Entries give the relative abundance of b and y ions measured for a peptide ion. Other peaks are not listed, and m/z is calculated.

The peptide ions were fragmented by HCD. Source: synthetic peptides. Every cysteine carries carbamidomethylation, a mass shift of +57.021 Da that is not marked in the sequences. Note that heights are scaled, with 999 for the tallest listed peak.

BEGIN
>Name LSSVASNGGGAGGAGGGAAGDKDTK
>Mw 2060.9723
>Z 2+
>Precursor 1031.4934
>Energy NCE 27
│ m/z │ Int. │ Ion │
│ 248.160 │ 999 │ y2 │
│ 288.155 │ 172 │ b3 │
│ 363.187 │ 286 │ y3 │
│ 458.261 │ 158 │ b5 │
│ 491.282 │ 345 │ y4 │
│ 663.331 │ 455 │ y6 │
│ 716.357 │ 181 │ b8 │
│ 734.368 │ 315 │ y7 │
│ 759.351 │ 250 │ y19(2+) │
│ 802.867 │ 437 │ y20(2+) │
│ 805.405 │ 113 │ y8 │
│ 838.385 │ 761 │ y21(2+) │
│ 887.919 │ 200 │ y22(2+) │
│ 907.917 │ 628 │ b23(2+) │
│ 919.448 │ 183 │ y10 │
│ 931.435 │ 676 │ y23(2+) │
│ 958.441 │ 283 │ b24(2+) │
│ 958.459 │ 283 │ b12 │
│ 974.951 │ 272 │ y24(2+) │
│ 976.469 │ 428 │ y11 │
│ 1047.506 │ 185 │ y12 │
│ 1104.528 │ 315 │ y13 │
│ 1161.549 │ 711 │ y14 │
│ 1289.608 │ 260 │ y16 │
│ 1403.651 │ 571 │ y18 │
│ 1517.694 │ 336 │ y19 │
│ 1604.726 │ 414 │ y20 │
│ 1675.763 │ 355 │ y21 │
│ 1814.826 │ 502 │ b23 │
END

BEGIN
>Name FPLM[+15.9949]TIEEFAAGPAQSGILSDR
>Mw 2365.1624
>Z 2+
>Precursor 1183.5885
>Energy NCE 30
│ m/z │ Int. │ Ion │
│ 175.119 │ 192 │ y1 │
│ 245.128 │ 183 │ b2 │
│ 377.178 │ 123 │ y3 │
│ 490.262 │ 265 │ y4 │
│ 505.248 │ 202 │ b4 │
│ 606.296 │ 91 │ b5 │
│ 719.380 │ 188 │ b6 │
│ 747.400 │ 209 │ y7 │
│ 848.422 │ 186 │ b7 │
│ 977.465 │ 216 │ b8 │
│ 1043.548 │ 380 │ y10 │
│ 1100.569 │ 999 │ y11 │
│ 1124.533 │ 115 │ b9 │
│ 1171.607 │ 668 │ y12 │
│ 1195.570 │ 92 │ b10 │
│ 1242.644 │ 593 │ y13 │
│ 1389.712 │ 379 │ y14 │
│ 1518.755 │ 273 │ y15 │
│ 1647.797 │ 335 │ y16 │
│ 1760.881 │ 82 │ y17 │
END

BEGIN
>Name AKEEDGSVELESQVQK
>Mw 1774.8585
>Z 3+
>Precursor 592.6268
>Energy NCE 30
│ m/z │ Int. │ Ion │
│ 147.113 │ 398 │ y1 │
│ 275.171 │ 249 │ y2 │
│ 329.182 │ 95 │ b3 │
│ 359.156 │ 57 │ b7(2+) │
│ 374.240 │ 180 │ y3 │
│ 416.232 │ 186 │ y7(2+) │
│ 458.225 │ 84 │ b4 │
│ 473.212 │ 151 │ b9(2+) │
│ 502.298 │ 95 │ y4 │
│ 573.251 │ 103 │ b5 │
│ 589.330 │ 913 │ y5 │
│ 717.305 │ 549 │ b7 │
│ 718.373 │ 999 │ y6 │
│ 816.373 │ 442 │ b8 │
│ 831.457 │ 654 │ y7 │
│ 945.416 │ 702 │ b9 │
│ 960.500 │ 366 │ y8 │
│ 1058.500 │ 133 │ b10 │
END

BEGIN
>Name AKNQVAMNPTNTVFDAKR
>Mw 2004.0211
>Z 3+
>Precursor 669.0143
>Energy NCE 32
│ m/z │ Int. │ Ion │
│ 175.119 │ 215 │ y1 │
│ 187.629 │ 11 │ y3(2+) │
│ 200.139 │ 255 │ b2 │
│ 303.214 │ 36 │ y2 │
│ 306.677 │ 20 │ b6(2+) │
│ 314.182 │ 104 │ b3 │
│ 318.677 │ 79 │ y5(2+) │
│ 368.211 │ 54 │ y6(2+) │
│ 372.197 │ 7 │ b7(2+) │
│ 374.251 │ 350 │ y3 │
│ 418.735 │ 45 │ y7(2+) │
│ 429.219 │ 60 │ b8(2+) │
│ 442.241 │ 83 │ b4 │
│ 475.756 │ 71 │ y8(2+) │
│ 477.745 │ 22 │ b9(2+) │
│ 489.278 │ 207 │ y4 │
│ 526.280 │ 41 │ y9(2+) │
│ 528.269 │ 53 │ b10(2+) │
│ 541.309 │ 196 │ b5 │
│ 574.807 │ 454 │ y10(2+) │
│ 585.290 │ 26 │ b11(2+) │
│ 612.346 │ 160 │ b6 │
│ 631.828 │ 135 │ y11(2+) │
│ 635.814 │ 49 │ b12(2+) │
│ 636.346 │ 999 │ y5 │
│ 697.348 │ 38 │ y12(2+) │
│ 732.867 │ 109 │ y13(2+) │
│ 735.415 │ 411 │ y6 │
│ 743.387 │ 193 │ b7 │
│ 782.401 │ 58 │ y14(2+) │
│ 836.462 │ 411 │ y7 │
│ 846.430 │ 41 │ y15(2+) │
│ 857.430 │ 375 │ b8 │
│ 903.452 │ 63 │ y16(2+) │
│ 915.962 │ 10 │ b17(2+) │
│ 950.505 │ 689 │ y8 │
│ 1051.553 │ 155 │ y9 │
│ 1055.530 │ 41 │ b10 │
│ 1148.606 │ 286 │ y10 │
│ 1169.573 │ 14 │ b11 │
│ 1262.649 │ 51 │ y11 │
│ 1270.621 │ 14 │ b12 │
│ 1393.689 │ 20 │ y12 │
│ 1464.726 │ 28 │ y13 │
END

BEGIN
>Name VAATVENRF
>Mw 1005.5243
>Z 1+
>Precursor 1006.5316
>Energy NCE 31
│ m/z │ Int. │ Ion │
│ 343.198 │ 508 │ b4 │
│ 436.230 │ 999 │ y3 │
│ 442.266 │ 173 │ b5 │
│ 841.453 │ 372 │ b8 │
END

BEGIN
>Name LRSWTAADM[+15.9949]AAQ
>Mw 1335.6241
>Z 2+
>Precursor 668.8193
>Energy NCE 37
│ m/z │ Int. │ Ion │
│ 147.076 │ 571 │ y1 │
│ 218.114 │ 222 │ y2 │
│ 270.192 │ 45 │ b2 │
│ 289.151 │ 20 │ y3 │
│ 357.224 │ 32 │ b3 │
│ 358.198 │ 31 │ b6(2+) │
│ 393.716 │ 28 │ b7(2+) │
│ 451.230 │ 124 │ b8(2+) │
│ 524.748 │ 39 │ b9(2+) │
│ 543.304 │ 75 │ b4 │
│ 644.352 │ 152 │ b5 │
│ 715.389 │ 270 │ b6 │
│ 786.426 │ 209 │ b7 │
│ 901.453 │ 999 │ b8 │
│ 1048.488 │ 129 │ b9 │
│ 1119.525 │ 80 │ b10 │
│ 1190.562 │ 44 │ b11 │
END

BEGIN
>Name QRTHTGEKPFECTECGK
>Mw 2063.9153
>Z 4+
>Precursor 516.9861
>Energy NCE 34
│ m/z │ Int. │ Ion │
│ 147.113 │ 386 │ y1 │
│ 204.134 │ 508 │ y2 │
│ 262.140 │ 447 │ b4(2+) │
│ 312.664 │ 326 │ b5(2+) │
│ 341.175 │ 100 │ b6(2+) │
│ 364.165 │ 999 │ y3 │
│ 377.647 │ 114 │ y6(2+) │
│ 386.215 │ 172 │ b3 │
│ 405.696 │ 190 │ b7(2+) │
│ 437.886 │ 116 │ b11(3+) │
│ 469.744 │ 211 │ b8(2+) │
│ 491.230 │ 131 │ b12(3+) │
│ 493.208 │ 577 │ y4 │
│ 523.274 │ 628 │ b4 │
│ 564.228 │ 162 │ y9(2+) │
│ 594.255 │ 873 │ y5 │
│ 594.259 │ 873 │ y15(3+) │
│ 628.276 │ 171 │ y10(2+) │
│ 640.277 │ 137 │ b16(3+) │
│ 646.293 │ 135 │ y16(3+) │
│ 656.326 │ 167 │ b11(2+) │
│ 721.308 │ 499 │ y12(2+) │
│ 736.341 │ 146 │ b12(2+) │
│ 754.286 │ 765 │ y6 │
│ 771.832 │ 325 │ y13(2+) │
│ 810.385 │ 220 │ b7 │
│ 883.328 │ 410 │ y7 │
│ 1127.450 │ 497 │ y9 │
END

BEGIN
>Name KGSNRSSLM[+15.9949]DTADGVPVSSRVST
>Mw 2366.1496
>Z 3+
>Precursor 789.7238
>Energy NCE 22
│ m/z │ Int. │ Ion │
│ 415.728 │ 6 │ b8(2+) │
│ 416.730 │ 195 │ y8(2+) │
│ 466.264 │ 6 │ y9(2+) │
│ 546.759 │ 55 │ b10(2+) │
│ 549.299 │ 7 │ y5 │
│ 597.283 │ 40 │ b11(2+) │
│ 632.801 │ 74 │ b12(2+) │
│ 636.331 │ 34 │ y6 │
│ 690.315 │ 122 │ b13(2+) │
│ 718.825 │ 97 │ b14(2+) │
│ 735.400 │ 8 │ y7 │
│ 768.360 │ 999 │ b15(2+) │
│ 769.362 │ 76 │ y15(2+) │
│ 816.886 │ 11 │ b16(2+) │
│ 832.452 │ 599 │ y8 │
│ 866.420 │ 22 │ b17(2+) │
│ 909.936 │ 8 │ b18(2+) │
│ 931.521 │ 8 │ y9 │
│ 988.542 │ 49 │ y10 │
│ 1103.569 │ 29 │ y11 │
│ 1120.035 │ 24 │ y22(2+) │
│ 1174.606 │ 7 │ y12 │
│ 1275.654 │ 11 │ y13 │
│ 1535.712 │ 8 │ b15 │
END

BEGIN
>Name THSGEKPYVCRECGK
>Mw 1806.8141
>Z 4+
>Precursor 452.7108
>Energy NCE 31
│ m/z │ Int. │ Ion │
│ 147.113 │ 45 │ y1 │
│ 204.134 │ 47 │ y2 │
│ 239.114 │ 440 │ b2 │
│ 247.107 │ 4 │ y4(2+) │
│ 326.146 │ 62 │ b3 │
│ 364.165 │ 62 │ y3 │
│ 369.182 │ 15 │ b7(2+) │
│ 383.167 │ 49 │ b4 │
│ 390.179 │ 463 │ y9(3+) │
│ 405.173 │ 46 │ y6(2+) │
│ 432.878 │ 22 │ y10(3+) │
│ 450.714 │ 17 │ b8(2+) │
│ 454.707 │ 190 │ y7(2+) │
│ 482.226 │ 7 │ b12(3+) │
│ 493.208 │ 26 │ y4 │
│ 494.899 │ 88 │ y12(3+) │
│ 500.248 │ 10 │ b9(2+) │
│ 512.210 │ 159 │ b5 │
│ 523.910 │ 658 │ y13(3+) │
│ 535.570 │ 10 │ b13(3+) │
│ 536.239 │ 418 │ y8(2+) │
│ 554.577 │ 34 │ b14(3+) │
│ 569.596 │ 67 │ y14(3+) │
│ 584.766 │ 999 │ y9(2+) │
│ 640.305 │ 58 │ b6 │
│ 648.813 │ 69 │ y10(2+) │
│ 649.309 │ 64 │ y5 │
│ 713.334 │ 31 │ y11(2+) │
│ 741.845 │ 16 │ y12(2+) │
│ 785.361 │ 17 │ y13(2+) │
│ 809.339 │ 86 │ y6 │
│ 908.408 │ 81 │ y7 │
│ 1071.471 │ 49 │ y8 │
│ 1168.524 │ 15 │ y9 │
END

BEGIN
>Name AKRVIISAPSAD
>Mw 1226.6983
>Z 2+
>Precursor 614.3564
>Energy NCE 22
│ m/z │ Int. │ Ion │
│ 134.045 │ 18 │ y1 │
│ 200.139 │ 9 │ b2 │
│ 205.082 │ 61 │ y2 │
│ 356.240 │ 19 │ b3 │
│ 389.167 │ 999 │ y4 │
│ 420.277 │ 41 │ b8(2+) │
│ 455.309 │ 13 │ b4 │
│ 460.204 │ 112 │ y5 │
│ 468.803 │ 187 │ b9(2+) │
│ 512.319 │ 299 │ b10(2+) │
│ 547.236 │ 108 │ y6 │
│ 547.838 │ 844 │ b11(2+) │
│ 568.393 │ 94 │ b5 │
│ 660.320 │ 61 │ y7 │
│ 681.477 │ 213 │ b6 │
│ 768.509 │ 54 │ b7 │
│ 839.546 │ 658 │ b8 │
│ 1023.631 │ 29 │ b10 │
│ 1028.573 │ 9 │ y10 │
END

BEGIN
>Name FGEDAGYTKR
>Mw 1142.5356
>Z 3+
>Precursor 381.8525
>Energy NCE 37
│ m/z │ Int. │ Ion │
│ 175.119 │ 891 │ y1 │
│ 202.634 │ 24 │ y3(2+) │
│ 205.097 │ 138 │ b2 │
│ 284.166 │ 111 │ y4(2+) │
│ 303.214 │ 256 │ y2 │
│ 312.677 │ 253 │ y5(2+) │
│ 334.140 │ 20 │ b3 │
│ 348.195 │ 181 │ y6(2+) │
│ 404.262 │ 716 │ y3 │
│ 405.709 │ 59 │ y7(2+) │
│ 449.167 │ 33 │ b4 │
│ 470.230 │ 5 │ y8(2+) │
│ 498.741 │ 5 │ y9(2+) │
│ 567.325 │ 329 │ y4 │
│ 624.346 │ 999 │ y5 │
│ 695.383 │ 522 │ y6 │
│ 810.410 │ 411 │ y7 │
END

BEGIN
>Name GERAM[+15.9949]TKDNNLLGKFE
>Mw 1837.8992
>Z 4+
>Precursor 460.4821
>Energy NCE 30
│ m/z │ Int. │ Ion │
│ 148.060 │ 190 │ y1 │
│ 187.071 │ 44 │ b2 │
│ 281.126 │ 31 │ b5(2+) │
│ 295.129 │ 336 │ y2 │
│ 297.168 │ 64 │ y5(2+) │
│ 343.172 │ 57 │ b3 │
│ 378.505 │ 52 │ b10(3+) │
│ 414.210 │ 27 │ b4 │
│ 423.224 │ 122 │ y3 │
│ 453.211 │ 51 │ b8(2+) │
│ 480.245 │ 999 │ y4 │
│ 510.232 │ 316 │ b9(2+) │
│ 561.245 │ 120 │ b5 │
│ 567.254 │ 974 │ b10(2+) │
│ 593.329 │ 699 │ y5 │
│ 623.796 │ 107 │ b11(2+) │
│ 662.293 │ 128 │ b6 │
│ 790.388 │ 34 │ b7 │
END

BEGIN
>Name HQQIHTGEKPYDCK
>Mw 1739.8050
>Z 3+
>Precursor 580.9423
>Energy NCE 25
│ m/z │ Int. │ Ion │
│ 147.113 │ 70 │ y1 │
│ 266.125 │ 162 │ b2 │
│ 307.143 │ 664 │ y2 │
│ 322.667 │ 66 │ b5(2+) │
│ 373.191 │ 93 │ b6(2+) │
│ 466.223 │ 110 │ b8(2+) │
│ 507.267 │ 93 │ b4 │
│ 530.270 │ 228 │ b9(2+) │
│ 549.250 │ 132 │ y9(2+) │
│ 644.326 │ 84 │ b5 │
│ 682.286 │ 177 │ y5 │
│ 717.842 │ 999 │ b12(2+) │
│ 738.351 │ 204 │ y12(2+) │
│ 797.857 │ 147 │ b13(2+) │
│ 802.380 │ 276 │ y13(2+) │
│ 810.381 │ 45 │ y6 │
│ 996.445 │ 113 │ y8 │
│ 1059.533 │ 48 │ b9 │
│ 1097.493 │ 75 │ y9 │
END

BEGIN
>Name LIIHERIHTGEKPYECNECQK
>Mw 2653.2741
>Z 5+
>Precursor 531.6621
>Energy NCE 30
│ m/z │ Int. │ Ion │
│ 147.113 │ 567 │ y1 │
│ 227.175 │ 653 │ b2 │
│ 275.171 │ 138 │ y2 │
│ 435.202 │ 999 │ y3 │
│ 506.806 │ 149 │ b8(2+) │
│ 564.245 │ 483 │ y4 │
│ 606.328 │ 315 │ b15(3+) │
│ 659.672 │ 232 │ b16(3+) │
│ 678.288 │ 324 │ y5 │
│ 678.290 │ 324 │ y10(2+) │
│ 697.686 │ 413 │ b17(3+) │
│ 726.662 │ 559 │ y17(3+) │
│ 772.348 │ 584 │ y18(3+) │
END